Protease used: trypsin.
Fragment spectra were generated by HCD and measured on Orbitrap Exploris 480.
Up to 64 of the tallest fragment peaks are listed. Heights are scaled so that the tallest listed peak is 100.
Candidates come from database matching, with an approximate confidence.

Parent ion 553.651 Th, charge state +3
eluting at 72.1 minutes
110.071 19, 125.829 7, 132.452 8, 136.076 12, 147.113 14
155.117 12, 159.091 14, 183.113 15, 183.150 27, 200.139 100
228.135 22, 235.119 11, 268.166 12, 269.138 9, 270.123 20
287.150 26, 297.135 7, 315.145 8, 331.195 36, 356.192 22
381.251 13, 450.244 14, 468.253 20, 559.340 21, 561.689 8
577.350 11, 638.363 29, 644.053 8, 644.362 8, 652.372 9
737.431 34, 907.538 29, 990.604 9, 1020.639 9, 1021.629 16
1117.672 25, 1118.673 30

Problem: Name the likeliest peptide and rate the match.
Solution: NIQWPLGIVAVHPSK
Probability: 99%

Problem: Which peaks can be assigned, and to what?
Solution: 110.071 is immonium H, 147.113 is y1, 159.091 is immonium W, 200.139 is a2, 228.135 is b2, 235.119 is internal HP, 268.166 is internal PLG, 287.150 is internal QW-28, 315.145 is internal QW, 331.195 is y3, 356.192 is b3, 381.251 is internal PLGI, 450.244 is y4-18, 468.253 is y4, 559.340 is y11^2, 638.363 is y6, 737.431 is y7, 907.538 is y9, 1117.672 is y11, 1118.673 is y11 isotope

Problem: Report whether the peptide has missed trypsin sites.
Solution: No missed sites.

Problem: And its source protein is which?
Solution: Low-density lipoprotein receptor-related protein 2 (LRP2, P98164), residues 1682 to 1696.

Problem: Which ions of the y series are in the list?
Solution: y1, y3, y4, y6, y7, y9 and y11.

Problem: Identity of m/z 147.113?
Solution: mz=147.113; ion=y1; description=the last residue (K), charge 1+